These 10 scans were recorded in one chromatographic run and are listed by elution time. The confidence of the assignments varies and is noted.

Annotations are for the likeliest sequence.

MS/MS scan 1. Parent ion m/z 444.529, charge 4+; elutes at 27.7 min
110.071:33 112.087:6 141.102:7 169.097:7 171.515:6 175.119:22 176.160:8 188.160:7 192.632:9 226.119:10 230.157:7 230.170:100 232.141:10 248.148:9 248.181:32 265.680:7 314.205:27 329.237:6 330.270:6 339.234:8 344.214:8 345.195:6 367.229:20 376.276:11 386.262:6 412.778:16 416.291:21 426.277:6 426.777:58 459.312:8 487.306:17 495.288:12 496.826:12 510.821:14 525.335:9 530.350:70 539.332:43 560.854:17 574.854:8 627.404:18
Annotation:
  376.28 y1
  459.31 y2
  230.16 y2++
  530.35 y3
  265.68 y3++
  627.40 y4
  314.21 y4++
  367.23 b1
  495.29 b2
  248.15 b2++
  426.78 b3++
  510.82 b5++
  539.33 b6++
  574.85 b7++
  339.23 a1
  141.10 PA-CO internal
  169.10 PA internal
  226.12 PAG internal
  110.07 imm(H)
  230.17 tag ion
Possible peptides:
#1 (+229.16)-HQK(+229.16)PAGAPAT(-18.01)K(+229.16) [highly likely]

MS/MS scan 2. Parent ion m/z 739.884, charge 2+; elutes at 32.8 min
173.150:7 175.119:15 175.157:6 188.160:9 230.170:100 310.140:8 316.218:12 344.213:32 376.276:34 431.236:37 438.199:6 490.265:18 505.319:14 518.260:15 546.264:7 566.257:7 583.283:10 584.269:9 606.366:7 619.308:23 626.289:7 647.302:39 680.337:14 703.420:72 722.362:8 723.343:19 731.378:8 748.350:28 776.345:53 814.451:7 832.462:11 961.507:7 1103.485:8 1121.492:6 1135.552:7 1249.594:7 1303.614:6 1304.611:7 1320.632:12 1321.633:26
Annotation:
  376.28 y1
  505.32 y2
  606.37 y3
  703.42 y4
  832.46 y5
  961.51 y6
  1135.55 y7
  344.21 b1
  518.26 b2
  647.30 b3
  776.35 b4
  1103.49 b7
  814.45 y5-H2O
  316.22 a1
  490.27 a2
  619.31 a3
  748.35 a4
  230.17 tag ion
Possible peptides:
#1 [+229.1629]-NC[+71.0371]EEPTEK[+229.1629] [highly likely]

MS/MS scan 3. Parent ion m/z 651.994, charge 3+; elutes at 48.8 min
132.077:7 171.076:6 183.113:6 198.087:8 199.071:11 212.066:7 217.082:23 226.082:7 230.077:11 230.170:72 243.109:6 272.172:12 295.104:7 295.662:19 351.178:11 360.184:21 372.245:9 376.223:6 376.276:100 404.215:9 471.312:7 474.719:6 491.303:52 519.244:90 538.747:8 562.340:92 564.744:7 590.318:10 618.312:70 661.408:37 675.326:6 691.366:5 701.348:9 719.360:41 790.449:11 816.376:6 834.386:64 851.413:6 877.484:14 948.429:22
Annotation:
  376.28 y1
  491.30 y2
  562.34 y3
  661.41 y4
  790.45 y5
  877.48 y6
  404.22 b1
  519.24 b2
  618.31 b3
  719.36 b4
  834.39 b5
  948.43 b6
  701.35 b4-H2O
  816.38 b5-H2O
  376.22 a1
  590.32 a3
  691.37 a4
  199.07 TD-H2O internal
  217.08 TD internal
  230.08 DN internal
  243.11 NQ internal
  230.17 tag ion
Possible peptides:
#1 [+229.1629]-C[+71.0371]DVTDNQSEVADK[+229.1629] via the M+1 peak [highly likely]

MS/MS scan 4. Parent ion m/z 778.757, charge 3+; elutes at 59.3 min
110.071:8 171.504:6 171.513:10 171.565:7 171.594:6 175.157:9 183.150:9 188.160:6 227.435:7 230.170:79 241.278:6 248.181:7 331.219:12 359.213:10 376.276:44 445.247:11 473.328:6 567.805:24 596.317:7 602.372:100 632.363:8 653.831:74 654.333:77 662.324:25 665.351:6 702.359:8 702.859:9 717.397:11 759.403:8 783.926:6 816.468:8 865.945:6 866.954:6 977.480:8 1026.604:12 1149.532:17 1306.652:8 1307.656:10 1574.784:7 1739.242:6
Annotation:
  376.28 y1
  602.37 y3
  717.40 y4
  816.47 y5
  1026.60 y7
  359.21 b1
  567.81 b6++
  596.32 b7++
  1306.65 b8
  653.83 b8++
  702.36 b9++
  865.95 b12++
  331.22 a1
  230.17 tag ion
  654.33 b8++ M+1
  702.86 b9++ M+1
  1307.66 b8 M+1
Possible peptides:
#1 (+229.16)-ESEK(+229.16)SDGDPIVDPEK(+229.16) via the M+2 peak [almost certain]

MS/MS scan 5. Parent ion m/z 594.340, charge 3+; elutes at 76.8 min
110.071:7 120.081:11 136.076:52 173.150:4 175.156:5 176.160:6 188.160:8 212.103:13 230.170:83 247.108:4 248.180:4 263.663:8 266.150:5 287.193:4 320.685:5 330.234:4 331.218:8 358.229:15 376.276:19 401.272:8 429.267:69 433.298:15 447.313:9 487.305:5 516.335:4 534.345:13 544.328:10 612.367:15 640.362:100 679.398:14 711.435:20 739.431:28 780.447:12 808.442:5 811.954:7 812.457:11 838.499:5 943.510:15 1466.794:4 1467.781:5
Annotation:
  376.28 y1
  433.30 y2
  534.35 y3
  780.45 y5
  943.51 y6
  287.19 b1
  358.23 b2
  429.27 b3
  640.36 b5
  739.43 b6
  838.50 b7
  516.34 y3-H2O
  679.40 y4-H2O
  330.23 a2
  401.27 a3
  612.37 a5
  711.44 a6
  212.10 PN internal
  247.11 YT(-18.01) internal
  136.08 imm(Y)
  230.17 tag ion
Possible peptides:
#1 (+229.16)-GAAPNVVYT(-18.01)YTGK(+229.16) [about even]
#2 (+229.16)-GAAPNVVYTYT(-18.01)GK(+229.16) [less likely]

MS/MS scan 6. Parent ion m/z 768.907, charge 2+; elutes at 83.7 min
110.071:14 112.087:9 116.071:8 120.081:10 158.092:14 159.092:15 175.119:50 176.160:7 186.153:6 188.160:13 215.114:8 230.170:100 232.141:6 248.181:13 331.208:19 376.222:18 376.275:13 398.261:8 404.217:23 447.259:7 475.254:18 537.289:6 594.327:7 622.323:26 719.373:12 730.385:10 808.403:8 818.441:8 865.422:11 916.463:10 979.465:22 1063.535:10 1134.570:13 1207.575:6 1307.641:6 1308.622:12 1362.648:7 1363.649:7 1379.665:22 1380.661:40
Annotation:
  175.12 y1
  398.26 b2
  719.37 b4
  818.44 b5
  158.09 y1-NH3
  112.09 imm(R-NH3)
  120.08 imm(F)
  230.17 tag ion
Possible peptides:
#1 [+229.1629]-PAC[+71.0371]FVGTITGDR [more likely than not]

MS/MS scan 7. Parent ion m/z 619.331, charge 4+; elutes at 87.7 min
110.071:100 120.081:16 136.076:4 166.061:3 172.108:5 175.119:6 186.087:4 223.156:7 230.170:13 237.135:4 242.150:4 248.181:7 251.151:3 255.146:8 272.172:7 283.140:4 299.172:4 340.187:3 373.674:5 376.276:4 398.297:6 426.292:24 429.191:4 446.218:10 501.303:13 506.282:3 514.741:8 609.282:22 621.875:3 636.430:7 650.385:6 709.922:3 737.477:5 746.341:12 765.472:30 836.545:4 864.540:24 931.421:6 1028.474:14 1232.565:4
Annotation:
  175.12 y1
  272.17 y2
  446.22 y3
  609.28 y4
  746.34 y5
  373.67 y5++
  931.42 y7
  1028.47 y8
  514.74 y8++
  1232.57 y10
  426.29 b2
  636.43 b4
  765.47 b5
  864.54 b6
  501.30 b7++
  621.88 b9++
  650.39 b10++
  255.15 y2-NH3
  429.19 y3-NH3
  398.30 a2
  737.48 a5
  836.55 a6
  186.09 QG internal
  223.16 HI-CO internal
  237.14 VH internal
  242.15 IQ internal
  251.15 HI internal
  283.14 PGQ internal
  299.17 IQG internal
  340.19 PLE internal
  110.07 imm(H)
  120.08 imm(F)
  136.08 imm(Y)
  230.17 tag ion
Possible peptides:
#1 [+229.1629]-PVPLEVHIQGFPGQHYC[+71.0371]PR [highly likely]

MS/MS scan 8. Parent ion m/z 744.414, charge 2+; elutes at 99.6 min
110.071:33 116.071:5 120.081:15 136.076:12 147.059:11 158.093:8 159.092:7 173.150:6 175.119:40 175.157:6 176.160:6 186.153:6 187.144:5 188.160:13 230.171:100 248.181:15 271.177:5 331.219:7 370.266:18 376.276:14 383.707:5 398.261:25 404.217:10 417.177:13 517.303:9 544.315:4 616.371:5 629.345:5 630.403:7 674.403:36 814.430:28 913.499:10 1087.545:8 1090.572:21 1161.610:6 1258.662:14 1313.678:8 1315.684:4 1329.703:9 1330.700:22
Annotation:
  175.12 y1
  674.40 y5
  1090.57 y9
  1161.61 y10
  398.26 b2
  814.43 b6
  913.50 b7
  1087.55 b8
  158.09 y1-NH3
  271.18 y2-NH3
  370.27 a2
  417.18 PFGD internal
  120.08 imm(F)
  230.17 tag ion
Possible peptides:
#1 [+229.1629]-PAPFGDVC[+71.0371]LLR [highly likely]

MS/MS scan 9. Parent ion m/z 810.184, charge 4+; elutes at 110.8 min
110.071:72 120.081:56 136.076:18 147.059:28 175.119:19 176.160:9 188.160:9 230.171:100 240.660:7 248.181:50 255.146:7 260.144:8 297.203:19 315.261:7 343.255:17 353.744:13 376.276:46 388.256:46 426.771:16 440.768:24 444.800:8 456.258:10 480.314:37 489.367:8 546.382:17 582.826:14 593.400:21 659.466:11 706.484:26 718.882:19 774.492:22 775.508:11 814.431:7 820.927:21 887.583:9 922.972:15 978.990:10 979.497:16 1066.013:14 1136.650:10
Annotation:
  175.12 y1
  456.26 y4
  814.43 y12++
  978.99 y15++
  1066.01 y16++
  343.26 b1
  480.31 b2
  240.66 b2++
  593.40 b3
  297.20 b3++
  706.48 b4
  353.74 b4++
  440.77 b5++
  255.15 y2-NH3
  315.26 a1
  110.07 imm(H)
  230.17 tag ion
  979.50 y15++ M+1
Possible peptides:
#1 [+229.1629]-LHLLC[+71.0371]LLC[+71.0371]AEEEEEEK[+229.1629]GQLPSPR via the M+1 peak [highly likely]

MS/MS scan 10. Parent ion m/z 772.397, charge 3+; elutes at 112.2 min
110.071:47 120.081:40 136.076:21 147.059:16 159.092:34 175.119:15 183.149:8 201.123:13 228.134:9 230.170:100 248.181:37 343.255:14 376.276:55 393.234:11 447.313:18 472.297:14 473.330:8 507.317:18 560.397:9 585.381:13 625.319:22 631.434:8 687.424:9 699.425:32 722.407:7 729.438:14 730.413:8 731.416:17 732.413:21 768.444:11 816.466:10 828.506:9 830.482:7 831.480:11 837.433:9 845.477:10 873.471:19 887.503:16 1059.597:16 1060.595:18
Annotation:
  376.28 y1
  507.32 y2
  722.41 y4
  837.43 y5
  343.26 b1
  472.30 b2
  585.38 b3
  699.43 b4
  873.47 b5
  845.48 a5
  159.09 imm(W)
  230.17 tag ion
Possible peptides:
#1 [+229.1629]-LELNC[+71.0371]WSMSLDNTMK[+229.1629] via the M+1 peak [highly likely]

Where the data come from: The sample analysed here came from Homo sapiens. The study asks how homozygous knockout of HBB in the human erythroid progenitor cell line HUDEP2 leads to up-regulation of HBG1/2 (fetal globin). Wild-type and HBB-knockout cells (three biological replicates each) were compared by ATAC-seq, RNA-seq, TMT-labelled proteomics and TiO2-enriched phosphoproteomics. Digestion enzyme: trypsin. Fragmentation by HCD; spectra measured on LTQ Orbitrap.